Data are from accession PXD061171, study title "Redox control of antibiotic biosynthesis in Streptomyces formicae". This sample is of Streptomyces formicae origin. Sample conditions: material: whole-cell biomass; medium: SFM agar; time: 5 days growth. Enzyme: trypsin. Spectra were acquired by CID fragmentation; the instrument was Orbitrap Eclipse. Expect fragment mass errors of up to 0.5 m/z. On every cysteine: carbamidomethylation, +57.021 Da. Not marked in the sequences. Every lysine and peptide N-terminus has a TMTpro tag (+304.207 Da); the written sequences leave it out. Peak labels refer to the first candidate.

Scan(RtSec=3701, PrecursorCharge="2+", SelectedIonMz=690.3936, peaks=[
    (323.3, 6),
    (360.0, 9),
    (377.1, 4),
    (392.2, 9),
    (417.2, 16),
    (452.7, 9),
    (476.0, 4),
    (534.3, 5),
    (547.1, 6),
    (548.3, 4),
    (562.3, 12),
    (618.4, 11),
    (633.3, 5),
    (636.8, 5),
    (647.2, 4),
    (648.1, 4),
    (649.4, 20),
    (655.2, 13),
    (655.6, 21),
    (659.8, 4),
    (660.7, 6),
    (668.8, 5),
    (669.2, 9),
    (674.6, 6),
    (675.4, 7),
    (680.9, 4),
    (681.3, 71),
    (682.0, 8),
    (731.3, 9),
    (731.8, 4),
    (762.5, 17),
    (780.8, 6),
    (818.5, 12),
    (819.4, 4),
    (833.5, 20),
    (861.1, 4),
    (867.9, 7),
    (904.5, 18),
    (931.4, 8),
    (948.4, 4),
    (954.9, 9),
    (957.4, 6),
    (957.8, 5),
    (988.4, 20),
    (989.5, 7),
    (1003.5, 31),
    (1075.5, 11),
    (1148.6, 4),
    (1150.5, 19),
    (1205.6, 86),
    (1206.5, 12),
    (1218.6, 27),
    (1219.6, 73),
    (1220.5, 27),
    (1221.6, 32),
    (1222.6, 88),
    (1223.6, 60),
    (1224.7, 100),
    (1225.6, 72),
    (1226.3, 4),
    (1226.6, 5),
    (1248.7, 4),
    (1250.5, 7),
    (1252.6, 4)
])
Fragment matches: {"b10": 1205.6, "prec-H2O++": 681.3, "b8": 1003.5, "y10": 988.4, "b6": 833.5, "b4": 649.4, "b7": 904.5, "b5": 762.5, "y8": 818.5, "b3": 562.3, "b10 13C": 1206.5, "y6": 618.4, "b1": 392.2, "y7": 731.3, "y3-NH3": 360.0, "y9": 931.4, "y10 13C": 989.5, "y5": 547.1, "a3": 534.3, "y3": 377.1, "y8 13C": 819.4}
Best candidate: SGLSIAAVSDR
Reliability: 0.99
Formula: C52[13C]7H103N15[15N]2O20; Theoretical neutral mass: 1378.7741 Da; Precursor mass error: -1.0 ppm; Backbone bonds with an ion: 9 of 10; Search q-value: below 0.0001; Precursor neutral mass: 1378.773 Da; Residues the ladder does not order: S9-D10